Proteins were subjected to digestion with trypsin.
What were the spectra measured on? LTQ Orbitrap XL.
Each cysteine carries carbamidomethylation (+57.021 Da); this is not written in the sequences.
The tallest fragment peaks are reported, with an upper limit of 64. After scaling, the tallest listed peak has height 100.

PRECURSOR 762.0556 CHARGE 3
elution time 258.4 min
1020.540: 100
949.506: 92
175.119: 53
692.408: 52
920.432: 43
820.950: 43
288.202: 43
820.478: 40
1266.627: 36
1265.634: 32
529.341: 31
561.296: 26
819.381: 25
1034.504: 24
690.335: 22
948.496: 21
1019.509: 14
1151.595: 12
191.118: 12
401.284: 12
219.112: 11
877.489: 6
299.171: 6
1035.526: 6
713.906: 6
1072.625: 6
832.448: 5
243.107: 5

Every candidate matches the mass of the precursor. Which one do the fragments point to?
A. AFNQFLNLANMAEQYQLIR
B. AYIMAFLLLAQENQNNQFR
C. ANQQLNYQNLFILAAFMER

The answer is A. Ion matches (b and y): 12 for A, 2 for B and 1 for C.

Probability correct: 99%
Marked peaks: {"175.119": "y1", "191.118": "a2", "219.112": "b2", "243.107": "int(NQ)", "288.202": "y2", "299.171": "int(NLA)", "401.284": "y3", "529.341": "y4", "692.408": "y5", "820.478": "y6", "948.496": "b8", "949.506": "y7", "1020.540": "y8", "1151.595": "y9", "1265.634": "y10"}
Likely interfering peptide: GTLELNVHSSVEVTEESGELR/3 at m/z 762.38, with y5 561.296, y7 819.381, y8 920.432, b12 1266.627